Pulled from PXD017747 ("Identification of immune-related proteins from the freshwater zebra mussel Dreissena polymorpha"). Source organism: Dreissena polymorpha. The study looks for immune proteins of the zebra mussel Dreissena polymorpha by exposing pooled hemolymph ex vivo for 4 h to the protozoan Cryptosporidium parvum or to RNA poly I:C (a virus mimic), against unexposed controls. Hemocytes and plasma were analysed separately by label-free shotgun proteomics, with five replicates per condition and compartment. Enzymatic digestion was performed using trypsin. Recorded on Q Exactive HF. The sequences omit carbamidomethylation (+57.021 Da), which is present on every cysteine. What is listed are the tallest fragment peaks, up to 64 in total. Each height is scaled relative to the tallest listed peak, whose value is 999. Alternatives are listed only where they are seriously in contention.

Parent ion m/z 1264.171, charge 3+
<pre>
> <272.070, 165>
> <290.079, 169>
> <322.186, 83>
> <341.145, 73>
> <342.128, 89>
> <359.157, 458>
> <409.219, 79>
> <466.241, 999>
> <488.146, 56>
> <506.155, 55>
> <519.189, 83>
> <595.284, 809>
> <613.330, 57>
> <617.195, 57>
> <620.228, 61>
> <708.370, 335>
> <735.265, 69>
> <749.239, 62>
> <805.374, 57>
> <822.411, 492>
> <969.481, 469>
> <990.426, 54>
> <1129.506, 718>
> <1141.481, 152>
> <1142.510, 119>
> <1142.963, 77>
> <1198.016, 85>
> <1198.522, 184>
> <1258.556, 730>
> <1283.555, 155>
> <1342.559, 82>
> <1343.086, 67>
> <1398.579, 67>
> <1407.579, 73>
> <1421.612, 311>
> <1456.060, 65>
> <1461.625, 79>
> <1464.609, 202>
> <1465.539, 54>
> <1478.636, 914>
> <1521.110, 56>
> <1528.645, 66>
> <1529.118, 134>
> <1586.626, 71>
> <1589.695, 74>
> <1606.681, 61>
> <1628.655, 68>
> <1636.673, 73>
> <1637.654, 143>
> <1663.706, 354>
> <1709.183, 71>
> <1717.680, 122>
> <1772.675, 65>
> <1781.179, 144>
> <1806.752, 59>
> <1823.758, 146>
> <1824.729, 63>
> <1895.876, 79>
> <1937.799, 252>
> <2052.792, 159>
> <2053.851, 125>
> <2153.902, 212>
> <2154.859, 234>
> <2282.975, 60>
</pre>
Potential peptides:
- TQECTDENECELKTDNCGQGYECFNIEGSFR (firm)
Modified residues: only the fixed ones
Calculated monoisotopic mass: 3789.4924 Da
Explained intensity: 82%
Cleavages seen: 25 of 30
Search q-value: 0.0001
From protein: EGF-like domain-containing protein (DPMN_004896, A0A9D4MSG1)
Peak identities: int(EC-H2O) (272.070), int(EC) (290.079), y2 (322.186), b3-H2O (341.145), b3-NH3 (342.128), b3 (359.157), y3 (409.219), y4 (466.241), int(ECTD) (506.155), b4 (519.189), y5 (595.284), b5 (620.228), y6 (708.370), b6 (735.265), y7-NH3 (805.374), y7 (822.411), y8 (969.481), y9 (1129.506), y19 2+ (1141.481), y20 2+ (1198.016), y20 2+ isotope (1198.522), y10 (1258.556), y22 2+ (1342.559), y23-NH3 2+ (1398.579), y11 (1421.612), y12-NH3 (1461.625), y12 (1478.636), y25 2+ (1528.645), y13-NH3 (1589.695), y13 (1606.681), y27 2+ (1636.673), b13 (1637.654), y14 (1663.706), y29-NH3 2+ (1772.675), y29 2+ (1781.179), y15-NH3 (1806.752), y15 (1823.758), y16 (1937.799), y17 (2052.792), y18 (2153.902)